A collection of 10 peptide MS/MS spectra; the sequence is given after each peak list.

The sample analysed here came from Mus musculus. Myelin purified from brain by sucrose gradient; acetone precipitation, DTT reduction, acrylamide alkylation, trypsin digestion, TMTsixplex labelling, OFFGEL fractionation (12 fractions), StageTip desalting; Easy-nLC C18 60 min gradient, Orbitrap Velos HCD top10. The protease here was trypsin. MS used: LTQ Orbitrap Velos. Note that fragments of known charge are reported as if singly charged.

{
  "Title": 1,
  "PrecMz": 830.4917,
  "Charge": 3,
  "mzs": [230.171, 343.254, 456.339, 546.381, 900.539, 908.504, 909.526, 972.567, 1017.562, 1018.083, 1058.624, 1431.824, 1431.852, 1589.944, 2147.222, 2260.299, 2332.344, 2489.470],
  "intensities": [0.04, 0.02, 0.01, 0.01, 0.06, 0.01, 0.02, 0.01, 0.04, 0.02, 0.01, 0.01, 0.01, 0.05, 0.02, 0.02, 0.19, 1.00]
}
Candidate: (tmt)-LISETTAIC(pam)K(tmt)PEQVAK(tmt) [strong]
Intensity explained: 84% | Observed mass: 2488.453 Da
Peak identities:
230.171: intact tag
343.254: b1
456.339: b2
546.381: y3
900.539: y6
908.504: b12(2+)
909.526: y12(2+)
1017.562: y14(2+)
1058.624: b8
1431.852: y8
1589.944: b10
2147.222: y15
2489.470: precursor

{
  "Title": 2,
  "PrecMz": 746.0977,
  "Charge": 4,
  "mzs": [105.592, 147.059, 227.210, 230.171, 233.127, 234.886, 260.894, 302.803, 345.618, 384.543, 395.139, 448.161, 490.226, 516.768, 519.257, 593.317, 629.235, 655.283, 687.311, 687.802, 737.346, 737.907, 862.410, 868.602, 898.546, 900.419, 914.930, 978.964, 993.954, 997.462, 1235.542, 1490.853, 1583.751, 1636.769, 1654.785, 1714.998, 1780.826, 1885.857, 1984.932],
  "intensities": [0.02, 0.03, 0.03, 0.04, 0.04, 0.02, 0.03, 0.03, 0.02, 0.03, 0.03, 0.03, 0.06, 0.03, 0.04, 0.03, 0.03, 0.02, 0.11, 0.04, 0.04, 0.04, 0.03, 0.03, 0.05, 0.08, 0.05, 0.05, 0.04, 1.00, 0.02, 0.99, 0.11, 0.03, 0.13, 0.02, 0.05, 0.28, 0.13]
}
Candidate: (tmt)-NQYHDC(pam)SAPGPLAC(pam)GVPYTC(pam)C(pam)IR [strong]
Intensity explained: 51% | Observed mass: 2980.362 Da
Peak identities:
230.171: intact tag
490.226: y7-H2O(2+)
687.311: b10(2+)
737.346: y5
914.930: b14(2+)
997.462: y7
1583.751: b12
1636.769: b13-H2O
1654.785: b13
1885.857: b15
1984.932: b16

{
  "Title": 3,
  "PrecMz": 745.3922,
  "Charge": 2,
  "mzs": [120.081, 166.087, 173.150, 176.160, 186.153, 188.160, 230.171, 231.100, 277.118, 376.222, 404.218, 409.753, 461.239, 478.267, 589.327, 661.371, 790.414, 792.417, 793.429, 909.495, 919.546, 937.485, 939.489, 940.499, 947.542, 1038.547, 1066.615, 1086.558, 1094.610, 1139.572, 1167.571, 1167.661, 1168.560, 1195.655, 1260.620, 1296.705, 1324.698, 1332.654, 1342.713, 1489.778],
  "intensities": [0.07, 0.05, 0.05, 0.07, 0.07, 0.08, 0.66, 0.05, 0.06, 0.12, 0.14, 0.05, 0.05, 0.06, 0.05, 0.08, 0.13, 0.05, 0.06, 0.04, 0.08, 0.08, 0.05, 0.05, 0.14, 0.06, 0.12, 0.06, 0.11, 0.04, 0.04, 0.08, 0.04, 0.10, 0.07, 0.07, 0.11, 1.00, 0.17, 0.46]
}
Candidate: (tmt)-C(pam)GK(tmt)EFTEF [very strong]
Intensity explained: 50% | Observed mass: 1488.770 Da
Peak identities:
120.081: F immonium
166.087: y1
230.171: intact tag
277.118: y2-H2O
376.222: a1
404.218: b1
461.239: b2
589.327: b6-H2O(2+)
919.546: a4
947.542: b4
1066.615: a5
1094.610: b5
1167.661: a6
1195.655: b6
1296.705: a7
1324.698: b7
1489.778: precursor

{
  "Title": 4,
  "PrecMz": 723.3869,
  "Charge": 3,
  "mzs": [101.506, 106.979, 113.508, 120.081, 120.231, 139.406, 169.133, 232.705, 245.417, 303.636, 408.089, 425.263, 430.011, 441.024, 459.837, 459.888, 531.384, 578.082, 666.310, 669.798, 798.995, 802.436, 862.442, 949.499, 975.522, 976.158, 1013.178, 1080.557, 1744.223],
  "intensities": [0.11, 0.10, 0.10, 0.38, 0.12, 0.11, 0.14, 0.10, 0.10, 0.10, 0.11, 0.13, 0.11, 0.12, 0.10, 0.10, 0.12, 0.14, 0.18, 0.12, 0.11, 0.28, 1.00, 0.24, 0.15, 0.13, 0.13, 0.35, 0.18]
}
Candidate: (tmt)-LAMQEFMILPVGAESFR [strong]
Intensity explained: 50% | Observed mass: 2167.139 Da
Peak identities:
120.081: F immonium
666.310: y6
802.436: b5
862.442: y8
949.499: b6
975.522: y9
1080.557: b7

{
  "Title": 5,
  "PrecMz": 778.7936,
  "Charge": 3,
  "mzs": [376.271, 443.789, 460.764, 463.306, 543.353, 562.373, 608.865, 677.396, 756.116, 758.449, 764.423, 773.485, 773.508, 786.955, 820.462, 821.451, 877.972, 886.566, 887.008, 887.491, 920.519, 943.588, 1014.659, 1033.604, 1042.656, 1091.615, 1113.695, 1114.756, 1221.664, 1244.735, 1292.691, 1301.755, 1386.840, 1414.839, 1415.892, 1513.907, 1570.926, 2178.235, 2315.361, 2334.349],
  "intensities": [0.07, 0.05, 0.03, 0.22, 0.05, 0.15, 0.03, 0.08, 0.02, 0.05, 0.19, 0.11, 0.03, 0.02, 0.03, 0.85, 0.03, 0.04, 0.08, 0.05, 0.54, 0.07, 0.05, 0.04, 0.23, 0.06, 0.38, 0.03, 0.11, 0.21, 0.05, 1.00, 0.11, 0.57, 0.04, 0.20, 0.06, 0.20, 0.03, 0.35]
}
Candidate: (tmt)-K(tmt)ADIGVAMGIVGSDVSK(tmt) [very strong]
Intensity explained: 88% | Observed mass: 2333.359 Da
Peak identities:
376.271: y1
443.789: b4(2+)
460.764: y7(2+)
463.306: y2
562.373: y3
677.396: y4
764.423: y5
773.485: b3
821.451: y6
886.566: b4
920.519: y7
943.588: b5
1014.659: a6
1033.604: y8
1042.656: b6
1113.695: b7
1221.664: y10
1244.735: b8
1292.691: y11
1301.755: b9
1386.840: a10
1414.839: b10
1513.907: b11
1570.926: b12
2334.349: precursor

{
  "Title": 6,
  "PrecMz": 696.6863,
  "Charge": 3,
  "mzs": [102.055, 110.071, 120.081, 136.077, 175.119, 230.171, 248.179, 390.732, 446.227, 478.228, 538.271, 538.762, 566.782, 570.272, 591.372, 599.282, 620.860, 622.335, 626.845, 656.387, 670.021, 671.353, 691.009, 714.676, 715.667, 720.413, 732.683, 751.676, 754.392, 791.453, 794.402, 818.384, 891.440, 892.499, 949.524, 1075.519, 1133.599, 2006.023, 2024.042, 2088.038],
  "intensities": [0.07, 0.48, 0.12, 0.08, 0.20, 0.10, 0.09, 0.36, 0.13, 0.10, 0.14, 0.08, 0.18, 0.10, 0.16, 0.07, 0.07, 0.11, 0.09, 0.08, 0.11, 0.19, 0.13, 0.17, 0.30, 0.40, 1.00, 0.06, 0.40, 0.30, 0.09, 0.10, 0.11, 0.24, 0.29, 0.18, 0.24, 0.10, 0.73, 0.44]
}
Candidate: (tmt)-LTFEATGPSHM(ox)SFYVR [very strong]
Intensity explained: 53% | Observed mass: 2087.037 Da
Peak identities:
102.055: E immonium
110.071: H immonium
120.081: F immonium
136.077: Y immonium
175.119: y1
230.171: intact tag
446.227: y7-CH4SO(2+)
478.228: y7(2+)
538.271: y9-CH4SO(2+)
570.272: y9(2+)
591.372: b3
671.353: y5
691.009: precursor-NH3(3+)
720.413: b4
754.392: y6-CH4SO
791.453: b5
818.384: y6
892.499: b6
949.524: b7
1133.599: b9
2088.038: precursor

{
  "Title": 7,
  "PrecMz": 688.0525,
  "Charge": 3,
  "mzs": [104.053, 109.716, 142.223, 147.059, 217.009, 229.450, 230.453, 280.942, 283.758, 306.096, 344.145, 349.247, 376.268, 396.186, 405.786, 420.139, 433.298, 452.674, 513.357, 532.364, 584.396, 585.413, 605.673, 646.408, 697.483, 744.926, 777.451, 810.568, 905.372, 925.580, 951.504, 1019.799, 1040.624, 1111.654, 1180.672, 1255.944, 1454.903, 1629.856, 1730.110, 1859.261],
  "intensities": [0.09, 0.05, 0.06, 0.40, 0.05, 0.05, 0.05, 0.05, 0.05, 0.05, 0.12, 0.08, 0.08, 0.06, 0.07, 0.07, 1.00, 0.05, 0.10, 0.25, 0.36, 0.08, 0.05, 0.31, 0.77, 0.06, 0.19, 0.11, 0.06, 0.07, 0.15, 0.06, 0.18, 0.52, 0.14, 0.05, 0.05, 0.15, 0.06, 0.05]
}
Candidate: (tmt)-GIIAILDDAC(pam)MNVGK(tmt) [very strong]
Intensity explained: 72% | Observed mass: 2061.136 Da
Peak identities:
104.053: M immonium
306.096: internal C(pam)M
344.145: internal LDD
420.139: internal C(pam)MN
433.298: y2
513.357: b3
532.364: y3
584.396: b4
646.408: y4
697.483: b5
777.451: y5
810.568: b6
925.580: b7
951.504: y6
1040.624: b8
1111.654: b9
1629.856: b13

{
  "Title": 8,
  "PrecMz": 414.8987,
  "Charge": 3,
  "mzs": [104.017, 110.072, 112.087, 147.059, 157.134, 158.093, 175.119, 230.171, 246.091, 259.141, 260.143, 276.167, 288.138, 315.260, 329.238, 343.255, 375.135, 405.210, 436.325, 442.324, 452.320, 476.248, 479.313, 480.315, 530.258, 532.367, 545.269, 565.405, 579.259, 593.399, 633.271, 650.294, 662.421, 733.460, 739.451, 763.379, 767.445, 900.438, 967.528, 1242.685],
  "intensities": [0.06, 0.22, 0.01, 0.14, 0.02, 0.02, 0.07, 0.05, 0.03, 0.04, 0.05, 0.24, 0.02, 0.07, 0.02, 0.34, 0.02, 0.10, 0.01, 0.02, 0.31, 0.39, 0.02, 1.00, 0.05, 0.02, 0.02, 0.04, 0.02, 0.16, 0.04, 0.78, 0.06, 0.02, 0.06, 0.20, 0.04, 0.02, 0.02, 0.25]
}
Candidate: (tmt)-LHLC(pam)AETR [very strong]
Intensity explained: 91% | Observed mass: 1241.674 Da
Peak identities:
110.072: H immonium
112.087: R-NH3 immonium
158.093: y1-NH3
175.119: y1
230.171: intact tag
246.091: internal C(pam)A
259.141: y2-NH3
260.143: internal LC(pam)-CO
276.167: y2
288.138: internal LC(pam)
315.260: a1
343.255: b1
375.135: internal C(pam)AE
405.210: y3
452.320: a2
476.248: y4
480.315: b2
565.405: a3
593.399: b3
633.271: y5-NH3
650.294: y5
739.451: a4
763.379: y6
767.445: b4
900.438: y7
967.528: b6
1242.685: precursor

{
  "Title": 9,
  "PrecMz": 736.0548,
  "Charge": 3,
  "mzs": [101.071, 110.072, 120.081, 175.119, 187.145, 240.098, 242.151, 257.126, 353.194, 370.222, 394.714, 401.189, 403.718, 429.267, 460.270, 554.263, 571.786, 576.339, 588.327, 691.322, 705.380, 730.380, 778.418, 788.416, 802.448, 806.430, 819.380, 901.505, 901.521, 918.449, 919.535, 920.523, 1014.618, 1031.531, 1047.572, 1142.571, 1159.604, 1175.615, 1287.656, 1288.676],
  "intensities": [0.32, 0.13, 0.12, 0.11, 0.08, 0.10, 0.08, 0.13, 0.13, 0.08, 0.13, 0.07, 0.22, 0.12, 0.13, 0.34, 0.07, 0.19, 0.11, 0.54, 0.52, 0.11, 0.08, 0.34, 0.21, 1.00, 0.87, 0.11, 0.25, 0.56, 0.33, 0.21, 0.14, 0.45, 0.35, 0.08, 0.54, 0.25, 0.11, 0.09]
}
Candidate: (tmt)-AQFETLQQLVQHYSER [very strong]
Intensity explained: 77% | Observed mass: 2205.143 Da
Peak identities:
101.071: Q immonium
110.072: H immonium
120.081: F immonium
175.119: y1
242.151: internal LQ
257.126: internal QQ
401.189: y6-H2O(2+)
429.267: b2
554.263: y4
571.786: y9-NH3(2+)
576.339: b3
691.322: y5
705.380: b4
730.380: precursor-NH3(3+)
788.416: b5-H2O
806.430: b5
819.380: y6
901.505: b6-H2O
918.449: y7
1031.531: y8
1047.572: b7
1142.571: y9-NH3
1159.604: y9
1175.615: b8
1287.656: y10

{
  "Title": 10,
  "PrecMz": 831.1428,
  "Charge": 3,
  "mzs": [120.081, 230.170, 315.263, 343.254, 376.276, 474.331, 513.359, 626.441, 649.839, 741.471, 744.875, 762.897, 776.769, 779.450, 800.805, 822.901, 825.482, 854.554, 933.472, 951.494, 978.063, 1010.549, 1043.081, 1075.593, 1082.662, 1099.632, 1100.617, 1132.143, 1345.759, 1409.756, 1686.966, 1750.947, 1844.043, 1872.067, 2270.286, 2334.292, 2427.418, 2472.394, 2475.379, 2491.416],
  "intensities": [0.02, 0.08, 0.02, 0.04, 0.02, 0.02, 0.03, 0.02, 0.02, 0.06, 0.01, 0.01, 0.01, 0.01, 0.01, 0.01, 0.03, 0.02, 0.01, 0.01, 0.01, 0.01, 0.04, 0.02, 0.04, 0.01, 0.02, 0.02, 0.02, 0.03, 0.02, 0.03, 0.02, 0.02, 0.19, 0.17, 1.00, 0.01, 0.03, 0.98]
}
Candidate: (tmt)-LGILDLLDEEC(pam)K(tmt)M(ox)PK(tmt) [strong]
Intensity explained: 44% | Observed mass: 2490.407 Da
Peak identities:
230.170: intact tag
315.263: a1
343.254: b1
376.276: y1
513.359: b3
626.441: b4
741.471: b5
762.897: y8(2+)
854.554: b6
1082.662: b8
1345.759: y7-CH4SO
1409.756: y7
1750.947: y10
1872.067: b12
2491.416: precursor